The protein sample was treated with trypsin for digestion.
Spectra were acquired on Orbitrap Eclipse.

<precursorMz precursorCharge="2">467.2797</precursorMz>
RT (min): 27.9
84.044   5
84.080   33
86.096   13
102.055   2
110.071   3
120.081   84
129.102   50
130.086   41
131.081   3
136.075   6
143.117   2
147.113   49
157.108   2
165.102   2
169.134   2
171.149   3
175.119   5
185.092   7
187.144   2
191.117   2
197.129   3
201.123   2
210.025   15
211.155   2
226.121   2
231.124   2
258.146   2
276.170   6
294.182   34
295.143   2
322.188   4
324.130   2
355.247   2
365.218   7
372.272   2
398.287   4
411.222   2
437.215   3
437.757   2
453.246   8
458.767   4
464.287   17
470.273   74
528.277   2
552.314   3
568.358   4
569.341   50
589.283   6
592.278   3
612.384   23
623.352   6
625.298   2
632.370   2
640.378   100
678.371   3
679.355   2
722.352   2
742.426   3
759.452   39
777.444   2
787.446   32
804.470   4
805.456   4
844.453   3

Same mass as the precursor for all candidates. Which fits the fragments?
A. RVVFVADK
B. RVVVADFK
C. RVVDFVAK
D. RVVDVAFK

The answer is D.

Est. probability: 0.99
Ions assigned:
ion	m/z
y1	147.113
y2	294.182
y3	365.218
y4	464.287
y7	777.444
b3	355.247
b4	470.273
b5	569.341
b6	640.378
b7	787.446
y1-H2O	129.102
y1-NH3	130.086
b4-NH3	453.246
b5-NH3	552.314
b5-H2O^2	276.170
b6-NH3	623.352
a6	612.384
a7	759.452
p-NH3^2	458.767
imm(K-NH3)	84.080
imm(F)	120.081